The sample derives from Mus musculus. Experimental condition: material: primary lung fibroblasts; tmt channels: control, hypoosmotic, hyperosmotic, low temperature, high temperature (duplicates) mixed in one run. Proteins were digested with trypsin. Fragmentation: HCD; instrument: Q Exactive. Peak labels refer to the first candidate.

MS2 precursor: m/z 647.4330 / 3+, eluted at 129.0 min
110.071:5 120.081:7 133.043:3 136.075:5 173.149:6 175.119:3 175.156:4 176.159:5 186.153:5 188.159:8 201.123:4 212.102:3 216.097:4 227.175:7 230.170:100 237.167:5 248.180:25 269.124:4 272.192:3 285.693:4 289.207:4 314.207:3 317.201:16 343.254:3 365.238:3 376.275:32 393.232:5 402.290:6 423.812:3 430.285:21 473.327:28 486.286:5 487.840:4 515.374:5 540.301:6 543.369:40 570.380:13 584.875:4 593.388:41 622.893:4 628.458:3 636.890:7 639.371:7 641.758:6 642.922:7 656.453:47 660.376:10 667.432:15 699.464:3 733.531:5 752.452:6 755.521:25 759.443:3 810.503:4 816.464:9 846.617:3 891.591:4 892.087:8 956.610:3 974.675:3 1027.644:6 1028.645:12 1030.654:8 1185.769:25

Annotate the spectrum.
internal-PN 212.102; internal-LL 227.175; whole tag 230.170; internal-PNG 269.124; a1 289.207; b1 317.201; y1 376.275; a2 402.290; y3^2 423.812; b2 430.285; y5^2 487.840; a3 515.374; b3 543.369; y7-17^2 584.875; y7^2 593.388; a4 628.458; precursor-17^3 641.758; y8^2 642.922; b4 656.453; y9^2 699.464; y2 733.531; b5 755.521; internal-PNGALK[+229.1629] 810.503; y3 846.617; y5 974.675; y7 1185.769

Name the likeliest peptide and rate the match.
[+229.1629]-SLLLVPNGALK[+229.1629]K[+229.1629] (near certain, 99%)
Looks chimeric with: [+229.1629]-YFVLYK[+229.1629]PPPK[+229.1629] [z=3] - y2 473.327; b2 540.301; y3 570.380; b3 639.371; y4 667.432; b4 752.452